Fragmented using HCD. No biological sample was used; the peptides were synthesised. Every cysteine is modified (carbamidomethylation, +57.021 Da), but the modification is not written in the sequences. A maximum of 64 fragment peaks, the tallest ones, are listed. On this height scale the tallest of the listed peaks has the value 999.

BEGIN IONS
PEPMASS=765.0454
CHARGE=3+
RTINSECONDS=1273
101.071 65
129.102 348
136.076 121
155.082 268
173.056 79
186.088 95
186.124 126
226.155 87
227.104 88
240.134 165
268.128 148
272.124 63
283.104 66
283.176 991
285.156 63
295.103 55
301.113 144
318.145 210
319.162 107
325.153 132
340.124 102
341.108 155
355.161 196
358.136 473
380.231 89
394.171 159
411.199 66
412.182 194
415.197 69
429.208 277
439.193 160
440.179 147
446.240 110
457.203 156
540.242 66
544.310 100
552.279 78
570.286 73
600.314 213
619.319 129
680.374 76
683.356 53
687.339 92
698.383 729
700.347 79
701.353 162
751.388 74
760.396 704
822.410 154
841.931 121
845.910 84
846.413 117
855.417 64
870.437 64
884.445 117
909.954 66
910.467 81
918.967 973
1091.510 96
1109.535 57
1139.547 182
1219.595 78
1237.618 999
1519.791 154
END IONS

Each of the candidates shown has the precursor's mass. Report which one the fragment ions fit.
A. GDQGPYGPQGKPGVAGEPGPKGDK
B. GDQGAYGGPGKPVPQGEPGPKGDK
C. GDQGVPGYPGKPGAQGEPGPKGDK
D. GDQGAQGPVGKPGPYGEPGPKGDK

Pick C, GDQGVPGYPGKPGAQGEPGPKGDK. Ion matches (b and y): 7 for A, 7 for B, 16 for C and 7 for D.

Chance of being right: 99%
Labelled peaks:
1237.62 → y13
283.18 → int PGK
918.97 → y19++
698.38 → y7
760.40 → y16++
358.14 → b4
129.10 → y1-H2O
429.21 → a5
155.08 → int PG
600.31 → int PGYPGK
318.15 → int PGY
412.18 → int QGEP
439.19 → b5-H2O
457.20 → b5
341.11 → b4-NH3
1519.79 → y16
440.18 → b5-NH3
301.11 → b3
619.32 → y13++
186.12 → int GK
841.93 → y17++
136.08 → imm. Y
884.45 → y9
446.24 → int YPGK
319.16 → y3
340.12 → b4-H2O
544.31 → y5
186.09 → int QG
380.23 → int PGKP
227.10 → int EP
226.16 → int KP
173.06 → b2
552.28 → int PGPKGD
1219.60 → y13-H2O
680.37 → y7-H2O
751.39 → y16-H2O++
415.20 → int PGYP
909.95 → y19-H2O++
411.20 → int PGAQG
540.24 → int PGAQGE
283.10 → b3-H2O
101.07 → imm. Q
870.44 → y18++
285.16 → int QGV
1109.54 → y23-H2O++
683.36 → y14++